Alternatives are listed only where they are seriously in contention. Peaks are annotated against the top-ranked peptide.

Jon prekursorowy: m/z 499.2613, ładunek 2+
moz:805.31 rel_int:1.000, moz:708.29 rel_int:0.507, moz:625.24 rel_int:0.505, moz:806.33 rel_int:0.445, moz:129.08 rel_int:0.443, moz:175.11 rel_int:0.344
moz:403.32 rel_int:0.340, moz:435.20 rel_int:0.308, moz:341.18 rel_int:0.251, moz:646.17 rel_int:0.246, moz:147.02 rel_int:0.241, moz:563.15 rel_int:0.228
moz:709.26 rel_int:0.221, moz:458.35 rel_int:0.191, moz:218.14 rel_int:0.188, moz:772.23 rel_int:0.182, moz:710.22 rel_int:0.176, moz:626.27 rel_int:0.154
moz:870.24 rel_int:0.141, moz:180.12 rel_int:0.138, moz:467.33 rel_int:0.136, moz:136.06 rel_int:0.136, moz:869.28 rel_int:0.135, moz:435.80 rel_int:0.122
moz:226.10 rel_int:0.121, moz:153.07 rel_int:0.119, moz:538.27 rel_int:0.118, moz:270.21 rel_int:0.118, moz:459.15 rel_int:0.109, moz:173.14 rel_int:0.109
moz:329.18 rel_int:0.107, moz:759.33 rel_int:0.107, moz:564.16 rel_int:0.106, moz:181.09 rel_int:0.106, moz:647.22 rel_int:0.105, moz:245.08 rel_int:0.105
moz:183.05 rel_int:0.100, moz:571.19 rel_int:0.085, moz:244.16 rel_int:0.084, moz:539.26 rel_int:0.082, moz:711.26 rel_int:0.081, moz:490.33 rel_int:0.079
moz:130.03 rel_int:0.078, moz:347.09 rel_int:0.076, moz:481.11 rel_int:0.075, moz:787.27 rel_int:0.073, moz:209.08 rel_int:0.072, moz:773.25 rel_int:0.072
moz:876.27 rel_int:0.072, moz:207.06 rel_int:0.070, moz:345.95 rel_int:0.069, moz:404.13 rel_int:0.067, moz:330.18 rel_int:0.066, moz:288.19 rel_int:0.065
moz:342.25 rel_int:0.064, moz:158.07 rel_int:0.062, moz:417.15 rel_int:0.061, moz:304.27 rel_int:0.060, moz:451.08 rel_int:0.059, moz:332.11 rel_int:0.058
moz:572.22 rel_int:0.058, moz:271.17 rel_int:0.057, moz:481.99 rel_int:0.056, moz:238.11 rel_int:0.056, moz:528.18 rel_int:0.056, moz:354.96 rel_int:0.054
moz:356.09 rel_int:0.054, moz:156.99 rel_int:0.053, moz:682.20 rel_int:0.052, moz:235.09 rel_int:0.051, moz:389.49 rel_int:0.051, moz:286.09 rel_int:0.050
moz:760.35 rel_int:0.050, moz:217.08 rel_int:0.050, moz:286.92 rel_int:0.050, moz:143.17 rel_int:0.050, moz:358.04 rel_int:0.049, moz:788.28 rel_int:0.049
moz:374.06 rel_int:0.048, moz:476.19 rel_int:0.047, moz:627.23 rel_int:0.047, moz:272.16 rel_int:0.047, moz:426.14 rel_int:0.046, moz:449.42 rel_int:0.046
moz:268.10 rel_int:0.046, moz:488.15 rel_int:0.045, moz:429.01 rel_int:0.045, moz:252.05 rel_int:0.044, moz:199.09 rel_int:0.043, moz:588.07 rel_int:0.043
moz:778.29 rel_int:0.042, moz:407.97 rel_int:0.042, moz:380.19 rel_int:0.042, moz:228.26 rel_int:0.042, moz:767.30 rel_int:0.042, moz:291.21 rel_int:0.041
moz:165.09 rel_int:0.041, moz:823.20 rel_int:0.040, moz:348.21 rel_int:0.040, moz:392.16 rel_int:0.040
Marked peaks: imm. Y 136.06; y1-H2O 156.99; y1 175.11; b2-NH3 209.08; b2 226.10; y2 288.19; y7 2+ 435.20; y4 538.27; y5 625.24; y5 13C 626.27; y6 772.23; y6 13C 773.25; b7-H2O 805.31; b7-H2O 13C 806.33; y7 869.28
Putative peptide: KPM(+15.99)SSYLR
ID confidence: 99%
Next best: none
Chemical formula: C43H72N12O13S; Precursor mass error: +1.8 ppm; Explained intensity: 32%; Bonds covered: 6 of 7; Source protein: Transcription factor A, mitochondrial (Tfam, P40630); Observed mass: 996.508 Da; Stretches of unproven order: S5-Y6

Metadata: The sample material stems from Mus musculus. Sample details: material: spinal cord lysate; extract: SDS-PAGE gel slice, in-gel trypsin digest. Instrument for these spectra: Orbitrap Fusion Lumos. The fragment scans are low resolution (about ±0.5 m/z).